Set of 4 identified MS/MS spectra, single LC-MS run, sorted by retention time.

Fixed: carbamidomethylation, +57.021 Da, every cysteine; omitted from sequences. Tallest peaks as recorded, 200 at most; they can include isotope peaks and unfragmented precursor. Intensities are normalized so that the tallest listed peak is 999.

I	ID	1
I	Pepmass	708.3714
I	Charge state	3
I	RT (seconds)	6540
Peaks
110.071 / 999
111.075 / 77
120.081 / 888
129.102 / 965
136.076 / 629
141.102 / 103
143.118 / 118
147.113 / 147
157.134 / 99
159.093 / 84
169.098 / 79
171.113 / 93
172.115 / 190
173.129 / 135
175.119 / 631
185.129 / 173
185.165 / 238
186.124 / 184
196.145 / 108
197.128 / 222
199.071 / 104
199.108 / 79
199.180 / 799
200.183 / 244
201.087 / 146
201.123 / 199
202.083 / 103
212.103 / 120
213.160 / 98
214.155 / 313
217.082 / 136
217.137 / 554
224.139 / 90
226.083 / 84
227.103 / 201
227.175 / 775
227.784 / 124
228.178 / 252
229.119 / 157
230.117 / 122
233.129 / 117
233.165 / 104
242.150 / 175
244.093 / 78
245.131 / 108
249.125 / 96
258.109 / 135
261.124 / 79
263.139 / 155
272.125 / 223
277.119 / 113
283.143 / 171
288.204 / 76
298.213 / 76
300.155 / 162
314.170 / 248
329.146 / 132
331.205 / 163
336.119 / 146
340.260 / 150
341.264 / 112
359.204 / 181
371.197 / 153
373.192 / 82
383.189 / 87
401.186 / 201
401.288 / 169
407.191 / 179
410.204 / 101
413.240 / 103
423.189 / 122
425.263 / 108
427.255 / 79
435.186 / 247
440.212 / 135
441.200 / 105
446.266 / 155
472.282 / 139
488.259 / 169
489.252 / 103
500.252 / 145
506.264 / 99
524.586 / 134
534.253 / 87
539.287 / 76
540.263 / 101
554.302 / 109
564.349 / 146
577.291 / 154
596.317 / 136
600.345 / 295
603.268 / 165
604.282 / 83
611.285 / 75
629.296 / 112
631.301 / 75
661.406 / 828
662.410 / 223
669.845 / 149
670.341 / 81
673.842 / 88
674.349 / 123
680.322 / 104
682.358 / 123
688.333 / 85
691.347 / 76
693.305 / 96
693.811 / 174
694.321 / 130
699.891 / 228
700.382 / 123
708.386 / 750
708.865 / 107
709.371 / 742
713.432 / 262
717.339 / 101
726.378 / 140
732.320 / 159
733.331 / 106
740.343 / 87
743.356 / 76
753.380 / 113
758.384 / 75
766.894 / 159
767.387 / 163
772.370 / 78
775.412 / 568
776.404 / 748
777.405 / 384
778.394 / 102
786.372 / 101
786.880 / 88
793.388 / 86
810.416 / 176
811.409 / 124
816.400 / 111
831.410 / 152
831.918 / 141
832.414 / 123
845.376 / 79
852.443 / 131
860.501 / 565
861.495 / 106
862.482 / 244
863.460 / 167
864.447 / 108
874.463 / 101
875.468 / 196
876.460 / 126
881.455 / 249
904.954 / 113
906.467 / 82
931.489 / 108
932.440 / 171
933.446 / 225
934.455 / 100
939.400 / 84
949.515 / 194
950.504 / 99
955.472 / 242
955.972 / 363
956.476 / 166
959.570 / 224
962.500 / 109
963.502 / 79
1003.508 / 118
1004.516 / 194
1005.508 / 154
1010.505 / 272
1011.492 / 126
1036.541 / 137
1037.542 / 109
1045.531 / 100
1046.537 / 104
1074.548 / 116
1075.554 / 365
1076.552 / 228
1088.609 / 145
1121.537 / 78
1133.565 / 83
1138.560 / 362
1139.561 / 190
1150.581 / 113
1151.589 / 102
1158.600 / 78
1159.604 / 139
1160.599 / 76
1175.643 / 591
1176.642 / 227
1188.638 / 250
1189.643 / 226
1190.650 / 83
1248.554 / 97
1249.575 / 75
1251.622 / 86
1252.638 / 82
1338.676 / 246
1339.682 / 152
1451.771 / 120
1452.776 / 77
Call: MLQEAVLSIQEAQQELHR (90%)
Mods: none
Calculated mass: 2122.0841 Da
Order taken from the database: M1-L2, E4-V6, L16-H17
Peaks accounted for:
* 175.12 = y1
* 425.26 = y3
* 554.30 = y4
* 682.36 = y5
* 810.42 = y6
* 881.46 = y7
* 1010.51 = y8
* 1138.56 = y9
* 1251.62 = y10
* 1338.68 = y11
* 669.85 = y11(2+)
* 1451.77 = y12
* 726.38 = y12(2+)
* 245.13 = b2
* 373.19 = b3
* 793.39 = y6-NH3
* 863.46 = y7-H2O
* 864.45 = y7-NH3
* 1121.54 = y9-NH3
* 931.49 = y16-NH3(2+)
* 217.14 = a2
* 110.07 = Imm-H
* 111.08 = Imm-H iso1
* 670.34 = y11(2+) iso1
* 1139.56 = y9 iso1
* 1339.68 = y11 iso1
* 1452.78 = y12 iso1
Apparently also in the isolation window: QLSEVFIQLPSR/2 at m/z 708.89, with b2 242.15, y3 359.20, y5 600.35, y6 713.43, y7 860.50, y8 959.57, y9 1088.61, y10 1175.64

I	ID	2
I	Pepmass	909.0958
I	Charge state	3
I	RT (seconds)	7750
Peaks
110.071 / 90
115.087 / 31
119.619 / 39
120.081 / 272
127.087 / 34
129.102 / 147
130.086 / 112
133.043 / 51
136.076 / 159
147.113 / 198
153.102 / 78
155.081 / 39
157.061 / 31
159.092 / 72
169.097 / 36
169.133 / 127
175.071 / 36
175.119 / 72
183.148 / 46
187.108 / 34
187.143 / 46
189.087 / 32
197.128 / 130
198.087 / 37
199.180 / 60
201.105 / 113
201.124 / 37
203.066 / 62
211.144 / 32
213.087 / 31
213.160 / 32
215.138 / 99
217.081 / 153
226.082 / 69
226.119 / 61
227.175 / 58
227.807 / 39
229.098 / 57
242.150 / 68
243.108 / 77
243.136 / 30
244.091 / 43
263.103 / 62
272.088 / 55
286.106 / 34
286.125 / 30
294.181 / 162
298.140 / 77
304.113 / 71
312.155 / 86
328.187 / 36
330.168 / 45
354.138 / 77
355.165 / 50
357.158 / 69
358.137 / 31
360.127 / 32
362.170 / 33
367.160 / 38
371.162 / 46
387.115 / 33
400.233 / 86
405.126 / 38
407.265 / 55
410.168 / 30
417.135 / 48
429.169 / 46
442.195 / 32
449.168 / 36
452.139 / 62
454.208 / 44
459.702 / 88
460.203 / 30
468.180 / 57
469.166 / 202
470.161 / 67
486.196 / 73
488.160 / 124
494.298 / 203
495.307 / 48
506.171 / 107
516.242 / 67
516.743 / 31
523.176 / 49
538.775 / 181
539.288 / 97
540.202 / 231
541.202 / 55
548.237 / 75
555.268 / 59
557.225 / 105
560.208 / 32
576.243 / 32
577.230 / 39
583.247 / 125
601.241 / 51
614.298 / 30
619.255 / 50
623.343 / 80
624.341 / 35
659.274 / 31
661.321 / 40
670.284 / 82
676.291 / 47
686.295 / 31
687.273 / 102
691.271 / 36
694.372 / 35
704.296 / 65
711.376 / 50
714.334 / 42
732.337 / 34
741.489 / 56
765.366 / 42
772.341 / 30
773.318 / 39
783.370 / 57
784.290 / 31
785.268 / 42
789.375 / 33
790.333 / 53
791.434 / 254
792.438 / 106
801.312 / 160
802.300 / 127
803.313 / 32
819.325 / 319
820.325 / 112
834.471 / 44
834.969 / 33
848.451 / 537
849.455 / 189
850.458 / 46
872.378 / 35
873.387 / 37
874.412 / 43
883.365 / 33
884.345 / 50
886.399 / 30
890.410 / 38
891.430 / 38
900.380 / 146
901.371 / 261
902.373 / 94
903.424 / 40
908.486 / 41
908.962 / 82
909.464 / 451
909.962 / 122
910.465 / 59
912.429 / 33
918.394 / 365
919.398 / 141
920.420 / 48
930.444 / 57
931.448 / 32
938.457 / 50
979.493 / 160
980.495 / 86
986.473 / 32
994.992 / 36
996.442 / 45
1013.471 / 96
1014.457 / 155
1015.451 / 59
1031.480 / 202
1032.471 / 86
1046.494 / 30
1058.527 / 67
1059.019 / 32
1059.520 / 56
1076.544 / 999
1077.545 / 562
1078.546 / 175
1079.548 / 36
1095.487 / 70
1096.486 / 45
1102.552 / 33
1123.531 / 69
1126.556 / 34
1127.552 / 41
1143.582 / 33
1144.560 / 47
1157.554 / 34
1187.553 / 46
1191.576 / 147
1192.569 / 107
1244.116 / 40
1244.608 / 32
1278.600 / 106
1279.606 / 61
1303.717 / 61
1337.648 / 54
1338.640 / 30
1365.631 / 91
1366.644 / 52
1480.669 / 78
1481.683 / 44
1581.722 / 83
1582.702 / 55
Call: QNQDAFDVIITDSSDPMGPAESLFK (99%)
Mods: none
Calculated mass: 2724.2589 Da
Protein match: Spermidine synthase (Srm, Q64674)
Order taken from the database: Q1-N2
Peaks accounted for:
* 147.11 = y1
* 294.18 = y2
* 407.27 = y3
* 494.30 = y4
* 623.34 = y5
* 694.37 = y6
* 791.43 = y7
* 848.45 = y8
* 979.49 = y9
* 1076.54 = y10
* 538.78 = y10(2+)
* 1191.58 = y11
* 1278.60 = y12
* 1365.63 = y13
* 1480.67 = y14
* 1581.72 = y15
* 243.11 = b2
* 371.16 = b3
* 486.20 = b4
* 557.23 = b5
* 704.30 = b6
* 819.33 = b7
* 918.39 = b8
* 1031.48 = b9
* 1144.56 = b10
* 129.10 = y1-H2O
* 130.09 = y1-NH3
* 1058.53 = y10-H2O
* 226.08 = b2-NH3
* 354.14 = b3-NH3
* 468.18 = b4-H2O
* 469.17 = b4-NH3
* 540.20 = b5-NH3
* 686.30 = b6-H2O
* 687.27 = b6-NH3
* 801.31 = b7-H2O
* 802.30 = b7-NH3
* 900.38 = b8-H2O
* 901.37 = b8-NH3
* 1013.47 = b9-H2O
* 1014.46 = b9-NH3
* 1126.56 = b10-H2O
* 903.42 = p-NH3(3+)
* 127.09 = int GP-CO
* 155.08 = int GP
* 157.06 = int SS-H2O
* 169.10 = int PA
* 175.07 = int SS
* 187.14 = int IT-CO
* 189.09 = int TD-CO
* 197.13 = int IT-H2O
* 199.18 = int II-CO
* 201.12 = int SL
* 203.07 = int DS
* 213.09 = int DP
* 213.16 = int VI
* 215.14 = int IT
* 217.08 = int TD
* 226.12 = int GPA
* 227.18 = int II
* 244.09 = int QD
* 263.10 = int FD
* 298.14 = int PAE
* 304.11 = int TDS
* 312.16 = int ITD-H2O
* 328.19 = int DVI
* 330.17 = int ITD
* 357.16 = int MGPA
* 358.14 = int NQD
* 362.17 = int FDV
* 405.13 = int DSSD
* 449.17 = int DAFD
* 454.21 = int PMGPA
* 120.08 = Imm-F
* 541.20 = b5-NH3 iso1
* 624.34 = y5 iso1
* 792.44 = y7 iso1
* 820.33 = b7 iso1
* 849.46 = y8 iso1
* 850.46 = y8 iso2
* 902.37 = b8-NH3 iso1
* 919.40 = b8 iso1
* 980.50 = y9 iso1
* 1077.55 = y10 iso1
* 1078.55 = y10 iso2
* 1079.55 = y10 iso3
* 1127.55 = b10-H2O iso1
* 1279.61 = y12 iso1
* 1366.64 = y13 iso1
* 1481.68 = y14 iso1

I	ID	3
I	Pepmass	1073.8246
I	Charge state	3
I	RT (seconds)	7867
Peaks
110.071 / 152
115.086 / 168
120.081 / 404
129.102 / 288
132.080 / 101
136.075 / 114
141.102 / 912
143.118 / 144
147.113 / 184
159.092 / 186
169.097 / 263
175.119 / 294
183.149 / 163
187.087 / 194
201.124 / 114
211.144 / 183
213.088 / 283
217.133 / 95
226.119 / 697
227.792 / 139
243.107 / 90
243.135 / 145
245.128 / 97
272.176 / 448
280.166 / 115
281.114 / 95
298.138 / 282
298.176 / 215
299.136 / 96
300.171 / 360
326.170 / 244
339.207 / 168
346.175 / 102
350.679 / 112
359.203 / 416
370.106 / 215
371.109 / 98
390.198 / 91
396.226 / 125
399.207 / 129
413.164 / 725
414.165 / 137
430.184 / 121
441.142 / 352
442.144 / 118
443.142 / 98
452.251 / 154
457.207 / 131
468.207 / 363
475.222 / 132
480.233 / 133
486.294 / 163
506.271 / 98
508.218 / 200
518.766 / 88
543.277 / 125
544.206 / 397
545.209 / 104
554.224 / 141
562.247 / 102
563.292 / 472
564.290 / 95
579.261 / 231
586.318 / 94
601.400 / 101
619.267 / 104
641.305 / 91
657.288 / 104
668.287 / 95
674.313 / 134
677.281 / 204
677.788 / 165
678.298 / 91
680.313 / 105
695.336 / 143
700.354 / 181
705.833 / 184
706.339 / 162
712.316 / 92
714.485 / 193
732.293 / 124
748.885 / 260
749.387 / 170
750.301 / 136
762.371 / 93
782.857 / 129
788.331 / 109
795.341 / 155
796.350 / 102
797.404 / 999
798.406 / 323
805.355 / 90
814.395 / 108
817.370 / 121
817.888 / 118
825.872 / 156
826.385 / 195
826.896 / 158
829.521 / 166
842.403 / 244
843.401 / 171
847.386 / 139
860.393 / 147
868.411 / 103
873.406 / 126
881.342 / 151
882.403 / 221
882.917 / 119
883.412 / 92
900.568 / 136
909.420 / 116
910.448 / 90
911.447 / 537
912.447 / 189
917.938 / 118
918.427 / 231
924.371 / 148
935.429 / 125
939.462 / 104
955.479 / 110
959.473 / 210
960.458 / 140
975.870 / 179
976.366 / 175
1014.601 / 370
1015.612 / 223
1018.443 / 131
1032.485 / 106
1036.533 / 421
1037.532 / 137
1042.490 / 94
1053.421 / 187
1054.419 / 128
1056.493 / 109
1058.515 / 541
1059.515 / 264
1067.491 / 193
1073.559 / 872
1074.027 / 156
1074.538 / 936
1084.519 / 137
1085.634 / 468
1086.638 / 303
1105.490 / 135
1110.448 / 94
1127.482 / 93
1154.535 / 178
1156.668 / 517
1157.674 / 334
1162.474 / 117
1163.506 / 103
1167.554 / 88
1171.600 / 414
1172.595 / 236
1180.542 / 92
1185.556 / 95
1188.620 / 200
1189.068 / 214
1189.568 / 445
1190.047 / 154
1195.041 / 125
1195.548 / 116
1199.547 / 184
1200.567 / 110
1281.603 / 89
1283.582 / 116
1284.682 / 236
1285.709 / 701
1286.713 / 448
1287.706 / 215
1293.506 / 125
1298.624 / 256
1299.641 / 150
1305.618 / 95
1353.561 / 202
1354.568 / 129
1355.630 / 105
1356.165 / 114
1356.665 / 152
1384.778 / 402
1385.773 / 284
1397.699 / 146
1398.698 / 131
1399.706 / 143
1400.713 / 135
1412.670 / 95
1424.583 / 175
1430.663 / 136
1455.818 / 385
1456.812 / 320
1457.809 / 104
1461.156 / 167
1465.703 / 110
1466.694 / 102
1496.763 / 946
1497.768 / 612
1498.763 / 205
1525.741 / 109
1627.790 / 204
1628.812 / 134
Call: LWPAEDMPFTESGMMPDILFNPHGFPSR (99%)
Mods: none
Calculated mass: 3218.4664 Da
Protein match: DNA-directed RNA polymerase I subunit RPA2 (Polr1b, P70700)
Order taken from the database: L1-W2, P3-M14, P26-S27
Peaks accounted for:
* 175.12 = y1
* 359.20 = y3
* 506.27 = y4
* 563.29 = y5
* 700.35 = y6
* 350.68 = y6(2+)
* 797.40 = y7
* 399.21 = y7(2+)
* 911.45 = y8
* 1058.52 = y9
* 1171.60 = y10
* 1284.68 = y11
* 1399.71 = y12
* 1496.76 = y13
* 748.89 = y13(2+)
* 1627.79 = y14
* 300.17 = b2
* 390.20 = y7-H2O(2+)
* 1180.54 = y21-NH3(2+)
* 272.18 = a2
* 298.14 = int PAE
* 326.17 = int PDI
* 346.18 = int PFT
* 413.16 = int PAED
* 457.21 = int MPDI
* 475.22 = int PFTE
* 544.21 = int PAEDM
* 562.25 = int PFTES
* 586.32 = int PDILF
* 619.27 = int PFTESG
* 110.07 = Imm-H
* 120.08 = Imm-F
* 159.09 = Imm-W
* 414.17 = int PAED iso1
* 545.21 = int PAEDM iso1
* 564.29 = y5 iso1
* 749.39 = y13(2+) iso1
* 798.41 = y7 iso1
* 912.45 = y8 iso1
* 1059.52 = y9 iso1
* 1172.60 = y10 iso1
* 1400.71 = y12 iso1
* 1497.77 = y13 iso1
* 1498.76 = y13 iso2
Apparently also in the isolation window: NPVNYFAEVEQMAFDPSNMPPGIEPSPDK/3 at m/z 1074.16, with y1 147.11, y5 543.28, b8 935.43, y10 1036.53, y14 1465.70

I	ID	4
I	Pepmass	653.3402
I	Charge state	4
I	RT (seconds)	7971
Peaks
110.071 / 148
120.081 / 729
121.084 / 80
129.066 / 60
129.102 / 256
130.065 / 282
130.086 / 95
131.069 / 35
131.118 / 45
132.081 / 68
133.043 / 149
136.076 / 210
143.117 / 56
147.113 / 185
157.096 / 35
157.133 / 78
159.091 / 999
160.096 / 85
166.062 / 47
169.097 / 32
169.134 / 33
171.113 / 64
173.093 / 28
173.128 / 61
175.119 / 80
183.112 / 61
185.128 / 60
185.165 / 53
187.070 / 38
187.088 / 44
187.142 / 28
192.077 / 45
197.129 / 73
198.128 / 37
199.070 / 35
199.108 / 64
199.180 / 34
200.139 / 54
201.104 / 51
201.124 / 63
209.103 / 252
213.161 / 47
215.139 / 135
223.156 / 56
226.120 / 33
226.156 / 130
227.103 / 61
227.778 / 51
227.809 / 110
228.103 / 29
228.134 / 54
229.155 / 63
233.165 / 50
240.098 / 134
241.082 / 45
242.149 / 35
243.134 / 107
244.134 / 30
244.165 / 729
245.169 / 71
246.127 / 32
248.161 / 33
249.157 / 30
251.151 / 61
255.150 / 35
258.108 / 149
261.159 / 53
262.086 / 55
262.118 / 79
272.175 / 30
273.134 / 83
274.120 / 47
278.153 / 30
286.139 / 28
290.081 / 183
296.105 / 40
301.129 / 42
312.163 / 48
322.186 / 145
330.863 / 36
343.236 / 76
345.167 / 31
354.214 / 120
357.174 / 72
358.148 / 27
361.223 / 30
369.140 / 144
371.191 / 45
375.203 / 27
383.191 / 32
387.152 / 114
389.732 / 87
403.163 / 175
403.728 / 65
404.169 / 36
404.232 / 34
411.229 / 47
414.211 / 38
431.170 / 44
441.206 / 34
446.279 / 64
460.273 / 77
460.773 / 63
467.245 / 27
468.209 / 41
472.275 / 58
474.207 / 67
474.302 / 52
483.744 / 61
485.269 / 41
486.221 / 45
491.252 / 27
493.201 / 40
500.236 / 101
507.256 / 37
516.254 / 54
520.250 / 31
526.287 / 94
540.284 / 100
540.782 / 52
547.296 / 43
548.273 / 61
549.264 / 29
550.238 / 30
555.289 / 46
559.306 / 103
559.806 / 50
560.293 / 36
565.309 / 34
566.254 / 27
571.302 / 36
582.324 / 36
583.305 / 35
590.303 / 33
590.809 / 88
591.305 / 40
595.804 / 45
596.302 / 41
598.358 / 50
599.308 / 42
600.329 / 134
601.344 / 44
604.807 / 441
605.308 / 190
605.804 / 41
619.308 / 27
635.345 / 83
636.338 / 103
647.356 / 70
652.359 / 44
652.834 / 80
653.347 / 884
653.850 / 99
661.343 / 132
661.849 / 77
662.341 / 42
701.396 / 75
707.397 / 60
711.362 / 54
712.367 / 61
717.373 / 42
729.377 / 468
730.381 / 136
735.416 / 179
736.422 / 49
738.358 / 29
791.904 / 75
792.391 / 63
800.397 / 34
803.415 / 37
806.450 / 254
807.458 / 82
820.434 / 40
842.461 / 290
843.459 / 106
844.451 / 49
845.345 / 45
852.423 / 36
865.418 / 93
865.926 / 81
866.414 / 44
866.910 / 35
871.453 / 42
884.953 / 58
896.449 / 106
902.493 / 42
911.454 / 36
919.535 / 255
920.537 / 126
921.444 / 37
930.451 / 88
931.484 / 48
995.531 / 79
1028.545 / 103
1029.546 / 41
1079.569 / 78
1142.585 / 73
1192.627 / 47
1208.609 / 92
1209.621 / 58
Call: AHIKDAVALCELFNWLEQEVPK (99%)
Mods: only the fixed ones
Calculated mass: 2609.3312 Da
Protein match: Xaa-Pro aminopeptidase 1 (Xpnpep1, Q6P1B1)
Order taken from the database: A1-H2, K4-D5
Peaks accounted for:
* 147.11 = y1
* 244.17 = y2
* 343.24 = y3
* 472.28 = y4
* 600.33 = y5
* 729.38 = y6
* 842.46 = y7
* 1028.55 = y8
* 1142.59 = y9
* 209.10 = b2
* 322.19 = b3
* 565.31 = b5
* 636.34 = b6
* 735.42 = b7
* 806.45 = b8
* 403.73 = b8(2+)
* 919.54 = b9
* 460.27 = b9(2+)
* 1079.57 = b10
* 540.28 = b10(2+)
* 1208.61 = b11
* 604.81 = b11(2+)
* 661.34 = b12(2+)
* 791.90 = b14(2+)
* 884.95 = b15(2+)
* 590.30 = b15(3+)
* 129.10 = y1-H2O
* 130.09 = y1-NH3
* 226.16 = y2-H2O
* 582.32 = y5-H2O
* 583.31 = y5-NH3
* 711.36 = y6-H2O
* 1192.63 = y20-H2O(2+)
* 547.30 = b5-H2O
* 548.27 = b5-NH3
* 619.31 = b6-NH3
* 902.49 = b9-NH3
* 595.80 = b11-H2O(2+)
* 143.12 = int AV-CO
* 157.13 = int AL-CO
* 169.13 = int VP-CO
* 171.11 = int AV
* 185.13 = int AL
* 187.07 = int DA
* 197.13 = int VP
* 215.14 = int EL-CO
* 223.16 = int HI-CO
* 233.17 = int LF-CO
* 240.10 = int EQ-H2O
* 242.15 = int AVA
* 243.13 = int EL
* 246.13 = int LC-CO
* 251.15 = int HI
* 258.11 = int EQ
* 261.16 = int LF
* 262.09 = int CE-CO
* 262.12 = int FN
* 273.13 = int NW-CO
* 274.12 = int LC
* 286.14 = int DAV
* 290.08 = int CE
* 301.13 = int NW
* 357.17 = int QEV
* 369.14 = int EQE-H2O
* 371.19 = int LEQ
* 375.20 = int LFN
* 387.15 = int EQE
* 403.16 = int LCE
* 414.21 = int NWL
* 486.22 = int EQEV
* 500.24 = int LEQE
* 110.07 = Imm-H
* 120.08 = Imm-F
* 133.04 = Imm-C(cam)
* 159.09 = Imm-W
* 121.08 = Imm-F iso1
* 160.10 = Imm-W iso1
* 245.17 = y2 iso1
* 404.17 = int LCE iso1
* 404.23 = b8(2+) iso1
* 460.77 = b9(2+) iso1
* 540.78 = b10(2+) iso1
* 596.30 = b11-H2O(2+) iso1
* 605.31 = b11(2+) iso1
* 605.80 = b11(2+) iso2
* 661.85 = b12(2+) iso1
* 730.38 = y6 iso1
* 736.42 = b7 iso1
* 807.46 = b8 iso1
* 843.46 = y7 iso1
* 920.54 = b9 iso1
* 1029.55 = y8 iso1
* 1209.62 = b11 iso1

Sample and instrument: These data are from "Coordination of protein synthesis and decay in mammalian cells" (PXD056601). This one is from Mus musculus. Peptides were produced with trypsin as the protease. Fragmentation by HCD; spectra measured on Orbitrap Exploris 480.